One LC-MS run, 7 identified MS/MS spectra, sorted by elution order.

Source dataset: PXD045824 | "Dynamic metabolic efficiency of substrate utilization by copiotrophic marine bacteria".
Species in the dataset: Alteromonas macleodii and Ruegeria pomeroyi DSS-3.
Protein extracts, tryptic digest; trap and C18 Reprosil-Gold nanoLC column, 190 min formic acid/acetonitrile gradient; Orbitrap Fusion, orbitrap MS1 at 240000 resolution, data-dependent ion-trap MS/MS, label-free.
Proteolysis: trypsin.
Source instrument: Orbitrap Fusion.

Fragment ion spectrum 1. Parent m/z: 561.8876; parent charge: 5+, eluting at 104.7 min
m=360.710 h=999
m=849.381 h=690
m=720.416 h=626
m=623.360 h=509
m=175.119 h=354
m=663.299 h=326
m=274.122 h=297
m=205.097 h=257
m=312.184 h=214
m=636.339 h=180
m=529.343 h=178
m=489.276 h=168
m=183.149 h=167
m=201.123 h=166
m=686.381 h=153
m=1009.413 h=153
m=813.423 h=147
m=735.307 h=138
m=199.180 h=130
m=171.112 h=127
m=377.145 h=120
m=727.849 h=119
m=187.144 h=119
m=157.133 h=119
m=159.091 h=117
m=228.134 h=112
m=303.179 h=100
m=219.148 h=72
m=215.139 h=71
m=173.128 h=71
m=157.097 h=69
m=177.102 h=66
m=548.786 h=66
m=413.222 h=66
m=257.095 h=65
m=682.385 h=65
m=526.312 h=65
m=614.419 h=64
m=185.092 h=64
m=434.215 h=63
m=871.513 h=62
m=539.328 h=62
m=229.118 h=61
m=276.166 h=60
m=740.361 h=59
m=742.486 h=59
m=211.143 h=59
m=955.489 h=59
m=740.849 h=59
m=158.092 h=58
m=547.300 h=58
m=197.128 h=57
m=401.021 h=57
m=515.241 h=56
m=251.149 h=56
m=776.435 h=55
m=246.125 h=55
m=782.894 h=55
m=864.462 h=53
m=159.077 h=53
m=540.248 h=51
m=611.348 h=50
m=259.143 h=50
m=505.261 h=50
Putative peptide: FGVGSPLFEHHTTSLVFNDPPLHTR, 0.90
Chemical formula: C129H189N35O36 | Monoisotopic mass: 2804.4034 Da | Residues the ladder does not order: F1-G2, V3-V16, F17-D19
Marked peaks:
m=360.710 h=999 [y6^2+]
m=849.381 h=690 [unknown]
m=720.416 h=626 [y6]
m=623.360 h=509 [y5]
m=175.119 h=354 [y1]
m=663.299 h=326 [unknown]
m=274.122 h=297 [unknown]
m=205.097 h=257 [b2]
m=312.184 h=214 [y5^2+]
m=636.339 h=180 [unknown]
m=529.343 h=178 [unknown]
m=489.276 h=168 [unknown]
m=183.149 h=167 [unknown]
m=201.123 h=166 [unknown]
m=686.381 h=153 [unknown]
m=1009.413 h=153 [unknown]
m=813.423 h=147 [unknown]
m=735.307 h=138 [unknown]
m=199.180 h=130 [unknown]
m=171.112 h=127 [unknown]
m=377.145 h=120 [int. FND]
m=727.849 h=119 [unknown]
m=187.144 h=119 [unknown]
m=157.133 h=119 [unknown]
m=159.091 h=117 [unknown]
m=228.134 h=112 [unknown]
m=303.179 h=100 [y5-H2O^2+]
m=219.148 h=72 [unknown]
m=215.139 h=71 [unknown]
m=173.128 h=71 [unknown]
m=157.097 h=69 [unknown]
m=177.102 h=66 [a2]
m=548.786 h=66 [y9^2+]
m=413.222 h=66 [y3]
m=257.095 h=65 [unknown]
m=682.385 h=65 [unknown]
m=526.312 h=65 [y4]
m=614.419 h=64 [unknown]
m=185.092 h=64 [unknown]
m=434.215 h=63 [unknown]
m=871.513 h=62 [unknown]
m=539.328 h=62 [unknown]
m=229.118 h=61 [unknown]
m=276.166 h=60 [y2]
m=740.361 h=59 [b14-H2O^2+]
m=742.486 h=59 [unknown]
m=211.143 h=59 [unknown]
m=955.489 h=59 [unknown]
m=740.849 h=59 [unknown]
m=158.092 h=58 [y1-NH3]
m=547.300 h=58 [unknown]
m=197.128 h=57 [unknown]
m=401.021 h=57 [unknown]
m=515.241 h=56 [unknown]
m=251.149 h=56 [unknown]
m=776.435 h=55 [unknown]
m=246.125 h=55 [unknown]
m=782.894 h=55 [unknown]
m=864.462 h=53 [unknown]
m=159.077 h=53 [unknown]
m=540.248 h=51 [unknown]
m=611.348 h=50 [unknown]
m=259.143 h=50 [y2-NH3]
m=505.261 h=50 [unknown]

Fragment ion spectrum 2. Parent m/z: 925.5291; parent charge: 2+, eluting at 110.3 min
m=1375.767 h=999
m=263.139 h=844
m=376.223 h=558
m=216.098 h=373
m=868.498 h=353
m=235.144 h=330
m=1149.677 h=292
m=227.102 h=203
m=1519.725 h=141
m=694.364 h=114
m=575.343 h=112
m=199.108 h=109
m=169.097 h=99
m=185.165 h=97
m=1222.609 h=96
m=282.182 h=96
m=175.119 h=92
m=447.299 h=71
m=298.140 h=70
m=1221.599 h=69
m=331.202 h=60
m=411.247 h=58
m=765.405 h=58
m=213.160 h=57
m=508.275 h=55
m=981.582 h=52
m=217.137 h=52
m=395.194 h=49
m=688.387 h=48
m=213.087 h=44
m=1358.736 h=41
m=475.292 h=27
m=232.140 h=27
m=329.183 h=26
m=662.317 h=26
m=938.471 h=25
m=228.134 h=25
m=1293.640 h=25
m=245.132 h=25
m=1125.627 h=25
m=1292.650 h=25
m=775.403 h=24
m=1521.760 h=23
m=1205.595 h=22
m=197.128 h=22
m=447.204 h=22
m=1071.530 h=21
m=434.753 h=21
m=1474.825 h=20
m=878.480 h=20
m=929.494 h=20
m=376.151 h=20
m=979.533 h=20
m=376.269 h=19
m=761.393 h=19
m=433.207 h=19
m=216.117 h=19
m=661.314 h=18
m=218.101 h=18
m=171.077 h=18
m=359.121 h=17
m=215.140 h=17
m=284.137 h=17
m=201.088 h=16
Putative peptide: YVLVPEPALPNGGVVIGR, 0.90
Chemical formula: C86H140N22O23 | Monoisotopic mass: 1849.0462 Da | Residues the ladder does not order: Y1-V2, P5-E6, P7-A8, P10-I16
Marked peaks:
m=1375.767 h=999 [y14]
m=263.139 h=844 [b2]
m=376.223 h=558 [b3]
m=216.098 h=373 [unknown]
m=868.498 h=353 [y9]
m=235.144 h=330 [a2]
m=1149.677 h=292 [y12]
m=227.102 h=203 [int. PE]
m=1519.725 h=141 [unknown]
m=694.364 h=114 [unknown]
m=575.343 h=112 [y12^2+]
m=199.108 h=109 [int. PE-CO]
m=169.097 h=99 [int. PA]
m=185.165 h=97 [int. VL-CO]
m=1222.609 h=96 [unknown]
m=282.182 h=96 [int. PAL]
m=175.119 h=92 [y1]
m=447.299 h=71 [a4]
m=298.140 h=70 [int. EPA]
m=1221.599 h=69 [unknown]
m=331.202 h=60 [unknown]
m=411.247 h=58 [unknown]
m=765.405 h=58 [unknown]
m=213.160 h=57 [int. VL]
m=508.275 h=55 [int. PEPAL]
m=981.582 h=52 [y10]
m=217.137 h=52 [unknown]
m=395.194 h=49 [int. PEPA]
m=688.387 h=48 [y14^2+]
m=213.087 h=44 [unknown]
m=1358.736 h=41 [y14-NH3]
m=475.292 h=27 [b4]
m=232.140 h=27 [y2]
m=329.183 h=26 [unknown]
m=662.317 h=26 [unknown]
m=938.471 h=25 [unknown]
m=228.134 h=25 [unknown]
m=1293.640 h=25 [unknown]
m=245.132 h=25 [unknown]
m=1125.627 h=25 [unknown]
m=1292.650 h=25 [unknown]
m=775.403 h=24 [unknown]
m=1521.760 h=23 [unknown]
m=1205.595 h=22 [unknown]
m=197.128 h=22 [int. VP]
m=447.204 h=22 [unknown]
m=1071.530 h=21 [unknown]
m=434.753 h=21 [y9^2+]
m=1474.825 h=20 [y15]
m=878.480 h=20 [unknown]
m=929.494 h=20 [unknown]
m=376.151 h=20 [unknown]
m=979.533 h=20 [unknown]
m=376.269 h=19 [unknown]
m=761.393 h=19 [unknown]
m=433.207 h=19 [unknown]
m=216.117 h=19 [unknown]
m=661.314 h=18 [unknown]
m=218.101 h=18 [unknown]
m=171.077 h=18 [unknown]
m=359.121 h=17 [unknown]
m=215.140 h=17 [unknown]
m=284.137 h=17 [unknown]
m=201.088 h=16 [unknown]
Further peaks fit a co-eluting peptide: DKFADAPLPDYFVNAQTLAPADHVR/3 at m/z 924.46, with 411.247 (y3); 694.364 (y6); 878.480 (y8); 979.533 (y9)

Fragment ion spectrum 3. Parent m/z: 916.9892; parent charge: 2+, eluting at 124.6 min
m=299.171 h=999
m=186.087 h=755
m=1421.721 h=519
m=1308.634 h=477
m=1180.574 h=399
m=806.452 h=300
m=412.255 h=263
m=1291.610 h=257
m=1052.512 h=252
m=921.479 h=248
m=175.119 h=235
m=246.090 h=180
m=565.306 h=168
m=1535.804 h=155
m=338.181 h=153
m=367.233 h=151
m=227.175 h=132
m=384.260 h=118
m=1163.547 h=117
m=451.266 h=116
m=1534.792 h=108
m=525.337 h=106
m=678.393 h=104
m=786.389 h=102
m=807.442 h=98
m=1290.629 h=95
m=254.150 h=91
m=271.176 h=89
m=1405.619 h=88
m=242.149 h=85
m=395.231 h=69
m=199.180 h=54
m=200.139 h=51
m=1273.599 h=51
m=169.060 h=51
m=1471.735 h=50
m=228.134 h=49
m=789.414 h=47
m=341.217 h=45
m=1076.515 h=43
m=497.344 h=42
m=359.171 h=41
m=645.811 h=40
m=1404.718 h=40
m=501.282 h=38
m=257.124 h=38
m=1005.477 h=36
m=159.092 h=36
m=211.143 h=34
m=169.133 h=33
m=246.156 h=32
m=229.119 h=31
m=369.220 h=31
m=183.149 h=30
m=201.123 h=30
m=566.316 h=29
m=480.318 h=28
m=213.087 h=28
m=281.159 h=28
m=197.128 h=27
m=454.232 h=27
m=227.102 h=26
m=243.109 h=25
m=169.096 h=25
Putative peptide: ANLLLQQMDQLNLYR, 0.99
Chemical formula: C80H133N23O24S | Monoisotopic mass: 1831.9615 Da | Residues the ladder does not order: A1-N2
Marked peaks:
m=299.171 h=999 [b3]
m=186.087 h=755 [b2]
m=1421.721 h=519 [y11]
m=1308.634 h=477 [y10]
m=1180.574 h=399 [y9]
m=806.452 h=300 [y6]
m=412.255 h=263 [b4]
m=1291.610 h=257 [y10-NH3]
m=1052.512 h=252 [y8]
m=921.479 h=248 [y7]
m=175.119 h=235 [y1]
m=246.090 h=180 [unknown]
m=565.306 h=168 [y4]
m=1535.804 h=155 [y12 M+1]
m=338.181 h=153 [y2]
m=367.233 h=151 [unknown]
m=227.175 h=132 [int. LL]
m=384.260 h=118 [a4]
m=1163.547 h=117 [y9-NH3]
m=451.266 h=116 [y3]
m=1534.792 h=108 [y12]
m=525.337 h=106 [b5]
m=678.393 h=104 [y5]
m=786.389 h=102 [unknown]
m=807.442 h=98 [unknown]
m=1290.629 h=95 [y10-H2O]
m=254.150 h=91 [unknown]
m=271.176 h=89 [a3]
m=1405.619 h=88 [unknown]
m=242.149 h=85 [int. LQ]
m=395.231 h=69 [b4-NH3]
m=199.180 h=54 [int. LL-CO]
m=200.139 h=51 [int. NL-CO]
m=1273.599 h=51 [unknown]
m=169.060 h=51 [b2-NH3]
m=1471.735 h=50 [unknown]
m=228.134 h=49 [int. NL]
m=789.414 h=47 [unknown]
m=341.217 h=45 [int. NLL]
m=1076.515 h=43 [unknown]
m=497.344 h=42 [a5]
m=359.171 h=41 [unknown]
m=645.811 h=40 [y10-H2O^2+]
m=1404.718 h=40 [unknown]
m=501.282 h=38 [unknown]
m=257.124 h=38 [int. QQ]
m=1005.477 h=36 [unknown]
m=159.092 h=36 [unknown]
m=211.143 h=34 [unknown]
m=169.133 h=33 [unknown]
m=246.156 h=32 [unknown]
m=229.119 h=31 [unknown]
m=369.220 h=31 [unknown]
m=183.149 h=30 [unknown]
m=201.123 h=30 [unknown]
m=566.316 h=29 [unknown]
m=480.318 h=28 [unknown]
m=213.087 h=28 [unknown]
m=281.159 h=28 [b3-H2O]
m=197.128 h=27 [unknown]
m=454.232 h=27 [unknown]
m=227.102 h=26 [unknown]
m=243.109 h=25 [unknown]
m=169.096 h=25 [unknown]

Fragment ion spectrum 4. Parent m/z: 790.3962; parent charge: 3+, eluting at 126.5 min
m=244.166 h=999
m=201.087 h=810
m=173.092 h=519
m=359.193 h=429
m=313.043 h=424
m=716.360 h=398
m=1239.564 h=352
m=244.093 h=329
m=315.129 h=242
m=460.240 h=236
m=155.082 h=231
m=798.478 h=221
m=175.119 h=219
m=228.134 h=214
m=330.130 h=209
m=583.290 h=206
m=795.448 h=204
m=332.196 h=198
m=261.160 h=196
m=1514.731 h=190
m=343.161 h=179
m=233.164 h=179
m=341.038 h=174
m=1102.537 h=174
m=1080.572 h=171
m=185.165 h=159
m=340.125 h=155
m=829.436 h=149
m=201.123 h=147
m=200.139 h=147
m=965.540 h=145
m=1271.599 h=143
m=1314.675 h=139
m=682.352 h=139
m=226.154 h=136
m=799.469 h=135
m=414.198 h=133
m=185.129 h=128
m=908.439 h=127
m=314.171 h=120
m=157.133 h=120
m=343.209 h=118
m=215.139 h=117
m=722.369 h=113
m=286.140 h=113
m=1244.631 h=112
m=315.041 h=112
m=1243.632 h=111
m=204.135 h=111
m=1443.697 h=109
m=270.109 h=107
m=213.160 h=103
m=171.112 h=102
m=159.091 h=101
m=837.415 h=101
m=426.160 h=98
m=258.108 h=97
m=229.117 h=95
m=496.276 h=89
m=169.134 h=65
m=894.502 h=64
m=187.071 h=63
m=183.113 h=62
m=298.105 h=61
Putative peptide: LFALGC(+57.02)YEISLGDTIGQATPDK, 0.90
Chemical formula: C105H165N25O35S | Monoisotopic mass: 2368.1621 Da | Residues the ladder does not order: L1-F2, L4-L11, G12-T14, G16-A18, P20-K22
Marked peaks:
m=244.166 h=999 [unknown]
m=201.087 h=810 [unknown]
m=173.092 h=519 [unknown]
m=359.193 h=429 [y3]
m=313.043 h=424 [unknown]
m=716.360 h=398 [y7]
m=1239.564 h=352 [unknown]
m=244.093 h=329 [unknown]
m=315.129 h=242 [unknown]
m=460.240 h=236 [y4]
m=155.082 h=231 [unknown]
m=798.478 h=221 [unknown]
m=175.119 h=219 [unknown]
m=228.134 h=214 [unknown]
m=330.130 h=209 [unknown]
m=583.290 h=206 [unknown]
m=795.448 h=204 [unknown]
m=332.196 h=198 [b3]
m=261.160 h=196 [b2]
m=1514.731 h=190 [unknown]
m=343.161 h=179 [unknown]
m=233.164 h=179 [a2]
m=341.038 h=174 [unknown]
m=1102.537 h=174 [y11]
m=1080.572 h=171 [unknown]
m=185.165 h=159 [unknown]
m=340.125 h=155 [unknown]
m=829.436 h=149 [y8]
m=201.123 h=147 [unknown]
m=200.139 h=147 [unknown]
m=965.540 h=145 [unknown]
m=1271.599 h=143 [unknown]
m=1314.675 h=139 [unknown]
m=682.352 h=139 [unknown]
m=226.154 h=136 [unknown]
m=799.469 h=135 [unknown]
m=414.198 h=133 [unknown]
m=185.129 h=128 [unknown]
m=908.439 h=127 [unknown]
m=314.171 h=120 [unknown]
m=157.133 h=120 [unknown]
m=343.209 h=118 [unknown]
m=215.139 h=117 [unknown]
m=722.369 h=113 [unknown]
m=286.140 h=113 [unknown]
m=1244.631 h=112 [unknown]
m=315.041 h=112 [unknown]
m=1243.632 h=111 [unknown]
m=204.135 h=111 [unknown]
m=1443.697 h=109 [unknown]
m=270.109 h=107 [unknown]
m=213.160 h=103 [unknown]
m=171.112 h=102 [unknown]
m=159.091 h=101 [unknown]
m=837.415 h=101 [unknown]
m=426.160 h=98 [unknown]
m=258.108 h=97 [unknown]
m=229.117 h=95 [unknown]
m=496.276 h=89 [unknown]
m=169.134 h=65 [unknown]
m=894.502 h=64 [unknown]
m=187.071 h=63 [unknown]
m=183.113 h=62 [unknown]
m=298.105 h=61 [unknown]

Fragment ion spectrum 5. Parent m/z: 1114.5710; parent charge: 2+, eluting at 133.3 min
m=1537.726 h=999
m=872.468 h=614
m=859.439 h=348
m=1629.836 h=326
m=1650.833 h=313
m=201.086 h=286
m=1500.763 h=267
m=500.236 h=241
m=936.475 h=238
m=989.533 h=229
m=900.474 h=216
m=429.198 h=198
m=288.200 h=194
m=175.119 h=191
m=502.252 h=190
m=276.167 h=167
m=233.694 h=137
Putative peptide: AELDAVEDVDALKAEIEELR, 0.90
Chemical formula: C95H158N24O37 | Monoisotopic mass: 2227.1220 Da | Residues the ladder does not order: A1-E2, L3-D4, E7-K13, A14-E18
Marked peaks:
m=1537.726 h=999 [unknown]
m=872.468 h=614 [unknown]
m=859.439 h=348 [y7]
m=1629.836 h=326 [y14]
m=1650.833 h=313 [unknown]
m=201.086 h=286 [b2]
m=1500.763 h=267 [unknown]
m=500.236 h=241 [b5]
m=936.475 h=238 [unknown]
m=989.533 h=229 [unknown]
m=900.474 h=216 [y16^2+]
m=429.198 h=198 [b4]
m=288.200 h=194 [y2]
m=175.119 h=191 [y1]
m=502.252 h=190 [unknown]
m=276.167 h=167 [unknown]
m=233.694 h=137 [unknown]

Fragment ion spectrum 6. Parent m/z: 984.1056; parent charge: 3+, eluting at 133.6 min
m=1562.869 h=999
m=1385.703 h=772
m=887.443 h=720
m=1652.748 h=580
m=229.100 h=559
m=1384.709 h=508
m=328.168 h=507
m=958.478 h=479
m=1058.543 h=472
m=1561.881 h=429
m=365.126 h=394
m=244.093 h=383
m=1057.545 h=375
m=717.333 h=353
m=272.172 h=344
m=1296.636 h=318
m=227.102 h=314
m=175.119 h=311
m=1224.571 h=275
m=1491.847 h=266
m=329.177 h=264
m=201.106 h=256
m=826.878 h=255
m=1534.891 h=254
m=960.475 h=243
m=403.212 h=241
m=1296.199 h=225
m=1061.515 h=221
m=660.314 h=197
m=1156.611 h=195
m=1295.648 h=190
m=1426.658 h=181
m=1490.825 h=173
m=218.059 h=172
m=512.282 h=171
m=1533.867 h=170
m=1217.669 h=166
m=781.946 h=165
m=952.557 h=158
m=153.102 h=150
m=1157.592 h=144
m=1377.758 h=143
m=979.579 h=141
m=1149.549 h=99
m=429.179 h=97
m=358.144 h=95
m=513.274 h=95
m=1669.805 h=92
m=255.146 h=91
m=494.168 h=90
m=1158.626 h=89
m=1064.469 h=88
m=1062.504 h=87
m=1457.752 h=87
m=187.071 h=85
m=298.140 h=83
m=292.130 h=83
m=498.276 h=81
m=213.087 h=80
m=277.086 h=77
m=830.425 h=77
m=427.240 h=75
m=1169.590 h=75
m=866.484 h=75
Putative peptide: C(+57.02)GFETLVEAGYAPEMAYFEC(+57.02)LHEVK, 0.90
Chemical formula: C132H192N30O41S3 | Monoisotopic mass: 2949.3023 Da | Residues the ladder does not order: C1-G2, T5-G10, Y11-A12, P13-E14, M15-A16, F18-L21, H22-K25
Marked peaks:
m=1562.869 h=999 [unknown]
m=1385.703 h=772 [unknown]
m=887.443 h=720 [unknown]
m=1652.748 h=580 [y13]
m=229.100 h=559 [unknown]
m=1384.709 h=508 [unknown]
m=328.168 h=507 [unknown]
m=958.478 h=479 [unknown]
m=1058.543 h=472 [unknown]
m=1561.881 h=429 [unknown]
m=365.126 h=394 [b3]
m=244.093 h=383 [unknown]
m=1057.545 h=375 [unknown]
m=717.333 h=353 [unknown]
m=272.172 h=344 [unknown]
m=1296.636 h=318 [unknown]
m=227.102 h=314 [unknown]
m=175.119 h=311 [unknown]
m=1224.571 h=275 [y9]
m=1491.847 h=266 [unknown]
m=329.177 h=264 [unknown]
m=201.106 h=256 [unknown]
m=826.878 h=255 [y13^2+]
m=1534.891 h=254 [unknown]
m=960.475 h=243 [unknown]
m=403.212 h=241 [unknown]
m=1296.199 h=225 [unknown]
m=1061.515 h=221 [y8]
m=660.314 h=197 [unknown]
m=1156.611 h=195 [unknown]
m=1295.648 h=190 [unknown]
m=1426.658 h=181 [y11]
m=1490.825 h=173 [unknown]
m=218.059 h=172 [b2]
m=512.282 h=171 [y4]
m=1533.867 h=170 [unknown]
m=1217.669 h=166 [unknown]
m=781.946 h=165 [unknown]
m=952.557 h=158 [unknown]
m=153.102 h=150 [unknown]
m=1157.592 h=144 [unknown]
m=1377.758 h=143 [unknown]
m=979.579 h=141 [unknown]
m=1149.549 h=99 [unknown]
m=429.179 h=97 [unknown]
m=358.144 h=95 [unknown]
m=513.274 h=95 [unknown]
m=1669.805 h=92 [unknown]
m=255.146 h=91 [unknown]
m=494.168 h=90 [b4]
m=1158.626 h=89 [unknown]
m=1064.469 h=88 [b10]
m=1062.504 h=87 [unknown]
m=1457.752 h=87 [unknown]
m=187.071 h=85 [unknown]
m=298.140 h=83 [unknown]
m=292.130 h=83 [unknown]
m=498.276 h=81 [unknown]
m=213.087 h=80 [unknown]
m=277.086 h=77 [unknown]
m=830.425 h=77 [unknown]
m=427.240 h=75 [unknown]
m=1169.590 h=75 [unknown]
m=866.484 h=75 [unknown]
Further peaks fit a co-eluting peptide: DAGLGVAVLRPEQALAPMVVAGLGQEMPR/3 at m/z 982.53, with 175.119 (y1); 187.071 (b2); 244.093 (b3); 272.172 (y2); 403.212 (y3); 660.314 (y5); 717.333 (y6); 887.443 (y8); 952.557 (b10); 958.478 (y9); 1057.545 (y10); 1156.611 (y11); 1384.709 (y13); 1490.825 (b15)

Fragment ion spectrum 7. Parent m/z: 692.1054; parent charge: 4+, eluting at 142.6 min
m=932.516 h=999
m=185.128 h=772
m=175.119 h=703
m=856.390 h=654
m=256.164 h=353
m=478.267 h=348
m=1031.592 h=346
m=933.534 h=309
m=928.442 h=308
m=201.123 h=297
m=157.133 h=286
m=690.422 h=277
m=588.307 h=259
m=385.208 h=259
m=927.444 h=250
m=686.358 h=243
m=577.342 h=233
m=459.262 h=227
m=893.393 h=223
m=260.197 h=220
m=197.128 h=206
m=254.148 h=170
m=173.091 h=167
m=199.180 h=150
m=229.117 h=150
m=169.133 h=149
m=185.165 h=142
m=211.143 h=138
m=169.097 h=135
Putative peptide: IAALEGGEDAFATASGMAAVNGALVSMLK, 0.90
Chemical formula: C119H197N31O40S2 | Monoisotopic mass: 2764.3776 Da | Residues the ladder does not order: I1-A2, L4-D9, F11-A19, N21-A23, S26-M27, L28-K29
Marked peaks:
m=932.516 h=999 [y9]
m=185.128 h=772 [b2]
m=175.119 h=703 [unknown]
m=856.390 h=654 [b9]
m=256.164 h=353 [b3]
m=478.267 h=348 [y4]
m=1031.592 h=346 [y10]
m=933.534 h=309 [unknown]
m=928.442 h=308 [unknown]
m=201.123 h=297 [unknown]
m=157.133 h=286 [a2]
m=690.422 h=277 [y6]
m=588.307 h=259 [unknown]
m=385.208 h=259 [int. AALE]
m=927.444 h=250 [b10]
m=686.358 h=243 [unknown]
m=577.342 h=233 [y5]
m=459.262 h=227 [unknown]
m=893.393 h=223 [unknown]
m=260.197 h=220 [y2]
m=197.128 h=206 [unknown]
m=254.148 h=170 [unknown]
m=173.091 h=167 [int. AT]
m=199.180 h=150 [unknown]
m=229.117 h=150 [unknown]
m=169.133 h=149 [unknown]
m=185.165 h=142 [unknown]
m=211.143 h=138 [unknown]
m=169.097 h=135 [unknown]